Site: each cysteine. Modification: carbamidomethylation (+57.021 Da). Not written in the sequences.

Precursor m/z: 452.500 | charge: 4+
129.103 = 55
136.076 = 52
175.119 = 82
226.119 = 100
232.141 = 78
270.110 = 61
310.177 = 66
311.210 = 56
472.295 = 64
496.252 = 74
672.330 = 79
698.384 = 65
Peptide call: KPFVPEVPAGLPDDLGR
Conf.: probable, 90%
Modified residues: none
Theoretical neutral mass: 1805.9676 Da
Explained intensity: 56%
Bonds covered: 5 of 16
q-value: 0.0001
Protein's organism: Paracoccus denitrificans
Identified fragments:
175.119	y1
226.119	int(PAG)
232.141	y2
472.295	b4
672.330	y6
698.384	b6

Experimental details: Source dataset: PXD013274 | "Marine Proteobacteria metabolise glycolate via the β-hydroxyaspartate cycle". Biological source: Paracoccus denitrificans PD1222. The sample: strain: PD1222; material: cells; time: mid-exponential phase; extract: SDS lysate, tryptic peptides (SP3). enzyme=trypsin. Source instrument: Q Exactive.